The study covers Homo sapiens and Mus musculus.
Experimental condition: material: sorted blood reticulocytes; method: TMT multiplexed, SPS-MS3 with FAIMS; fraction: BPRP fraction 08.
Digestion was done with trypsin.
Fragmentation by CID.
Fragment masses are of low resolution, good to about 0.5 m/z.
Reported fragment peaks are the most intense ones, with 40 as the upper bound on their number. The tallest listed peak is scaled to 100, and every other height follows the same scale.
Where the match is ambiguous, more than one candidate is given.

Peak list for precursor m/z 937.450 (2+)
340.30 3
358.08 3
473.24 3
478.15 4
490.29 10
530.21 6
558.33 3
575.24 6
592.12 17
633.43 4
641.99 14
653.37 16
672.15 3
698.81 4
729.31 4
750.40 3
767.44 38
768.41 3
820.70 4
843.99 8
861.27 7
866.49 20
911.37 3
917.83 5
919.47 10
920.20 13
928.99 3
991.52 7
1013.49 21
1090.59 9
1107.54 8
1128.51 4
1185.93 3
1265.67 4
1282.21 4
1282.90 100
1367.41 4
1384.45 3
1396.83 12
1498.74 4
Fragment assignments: y2 (490.29), y3 (653.37), y4 (767.44), y5 (866.49), y6 (1013.49), y7 (1128.51), y9 (1282.90), y9++ (641.99), y10 (1396.83), y10++ (698.81), y12++ (820.70), b4 (478.15), b5 (592.12), b8 (861.27), b10 (1107.54), b12 (1384.45), b13 (1498.74), y2-NH3 (473.24), y4-NH3 (750.40), y9-NH3 (1265.67), b5-NH3 (575.24), b6-NH3 (672.15), b7-NH3 (729.31), b9-NH3 (991.52), b10-NH3 (1090.59), b12-NH3 (1367.41), y4 isotope (768.41)
Match: YANENPGDFVNYNK[TMT6plex]
Estimated confidence: 0.99
Modified residues: a TMT 6/10/11-plex tag on K14 | Theoretical neutral mass: 1872.8845 Da | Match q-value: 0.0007 | Precursor neutral mass: 1872.885 Da | Order not fixed by the main ion series: Y1-A2, N3-E4, P6-G7